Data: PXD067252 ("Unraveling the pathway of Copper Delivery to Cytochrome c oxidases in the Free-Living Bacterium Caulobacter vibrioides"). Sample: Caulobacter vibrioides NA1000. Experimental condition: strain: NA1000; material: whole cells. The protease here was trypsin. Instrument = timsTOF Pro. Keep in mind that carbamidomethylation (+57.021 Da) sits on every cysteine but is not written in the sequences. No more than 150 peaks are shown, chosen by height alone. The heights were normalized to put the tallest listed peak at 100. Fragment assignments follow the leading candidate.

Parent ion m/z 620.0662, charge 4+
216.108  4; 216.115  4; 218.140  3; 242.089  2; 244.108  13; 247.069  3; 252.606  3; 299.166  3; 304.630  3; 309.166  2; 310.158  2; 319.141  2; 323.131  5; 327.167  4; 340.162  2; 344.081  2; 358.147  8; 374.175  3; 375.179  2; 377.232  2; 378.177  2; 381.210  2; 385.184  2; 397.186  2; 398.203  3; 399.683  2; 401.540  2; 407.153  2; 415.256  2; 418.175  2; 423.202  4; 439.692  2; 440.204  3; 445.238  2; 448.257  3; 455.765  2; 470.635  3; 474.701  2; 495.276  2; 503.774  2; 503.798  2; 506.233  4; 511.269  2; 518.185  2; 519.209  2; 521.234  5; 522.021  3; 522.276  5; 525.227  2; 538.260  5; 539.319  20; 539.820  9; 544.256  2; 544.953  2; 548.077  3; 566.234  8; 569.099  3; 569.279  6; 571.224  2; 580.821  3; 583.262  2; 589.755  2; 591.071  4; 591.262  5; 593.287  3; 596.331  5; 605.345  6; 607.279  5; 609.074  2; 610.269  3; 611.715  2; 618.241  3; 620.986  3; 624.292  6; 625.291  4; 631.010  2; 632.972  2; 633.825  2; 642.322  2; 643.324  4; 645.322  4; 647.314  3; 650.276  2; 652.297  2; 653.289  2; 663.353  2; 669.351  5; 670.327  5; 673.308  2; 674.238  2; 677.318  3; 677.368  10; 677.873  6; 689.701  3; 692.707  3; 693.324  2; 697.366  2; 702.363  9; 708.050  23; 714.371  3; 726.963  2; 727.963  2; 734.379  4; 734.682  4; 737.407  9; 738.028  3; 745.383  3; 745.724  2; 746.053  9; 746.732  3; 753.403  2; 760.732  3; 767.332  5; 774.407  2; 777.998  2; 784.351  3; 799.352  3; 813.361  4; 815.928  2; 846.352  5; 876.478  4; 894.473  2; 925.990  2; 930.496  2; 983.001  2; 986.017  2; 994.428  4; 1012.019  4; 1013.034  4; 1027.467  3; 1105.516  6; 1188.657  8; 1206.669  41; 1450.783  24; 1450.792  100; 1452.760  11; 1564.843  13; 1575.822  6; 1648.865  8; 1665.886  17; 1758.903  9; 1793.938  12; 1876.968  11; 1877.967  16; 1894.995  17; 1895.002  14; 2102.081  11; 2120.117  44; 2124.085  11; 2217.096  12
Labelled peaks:
1450.792	y12
2120.117	y18
1206.669	y10
539.319	y9 2+
1665.886	y14
1894.995	y16
1877.967	y16-NH3
1564.843	y13
244.108	b2
1793.938	y15
2217.096	y19-NH3
1876.968	y16-H2O
2102.081	y18-H2O
677.368	y11 2+
737.407	y6
539.820	y9 2+ 13C
566.234	b5-NH3
1648.865	y14-NH3
1188.657	y10-H2O
358.147	b3
677.873	y11 2+ 13C
522.276	y13 3+
876.478	y7-NH3
327.167	int PQT
1012.019	y17 2+
216.115	a2
745.383	y19 3+
1027.467	b9
503.798	y8 2+
340.162	int NPQ
495.276	y8-NH3 2+
774.407	y13-NH3 2+
583.262	b5
Interpretation: GWNPQTQTNPFEALRPSQHLR
Estimated confidence: 0.99
Mods: none; Monoisotopic mass: 2476.2360 Da; Explained intensity: 50%; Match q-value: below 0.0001; From protein: Metallo-beta-lactamase protein (CCNA_00854, A0A0H3C7Z2); Location: 296-316; Residues the ladder does not order: G1-W2, L14-R15, P16-R21